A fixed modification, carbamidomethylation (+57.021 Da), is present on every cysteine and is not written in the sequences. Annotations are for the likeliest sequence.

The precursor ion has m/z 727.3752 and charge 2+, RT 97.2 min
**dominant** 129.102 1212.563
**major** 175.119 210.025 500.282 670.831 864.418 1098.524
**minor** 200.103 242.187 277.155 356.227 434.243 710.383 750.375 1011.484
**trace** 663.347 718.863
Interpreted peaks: [(175.119, "y1 +R"), (500.282, "y4 +PLD"), (663.347, "y5 +Y"), (750.375, "y6 +S"), (864.418, "y7 +N"), (1011.484, "y8 +F"), (1098.524, "y9 +S"), (1212.563, "y10 +N"), (670.831, "y11++ +K"), (242.187, "b2 +IK"), (356.227, "b3 +N"), (718.863, "parent-NH3++")]
Match: IKNSFNSYPLDR (confidence 99%)
Elemental formula: C65H100N18O20
Calculated monoisotopic mass: 1452.7361 Da
Precursor error: -0.2 ppm
Matched intensity: 60%
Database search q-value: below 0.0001
Protein match: Histidinol-phosphate aminotransferase (hisC, Q88P86)
Position in protein: 235-246
Species: Pseudomonas putida

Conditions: Sample species: Pseudomonas putida KT2440. Sample conditions: strain: PaW85 (KT2440 isogenic); material: whole cells; genotype: truA deletion; medium: M9 glucose + casamino acids; time: mid-log phase. Proteolysis: trypsin. Data acquired on LTQ Orbitrap XL.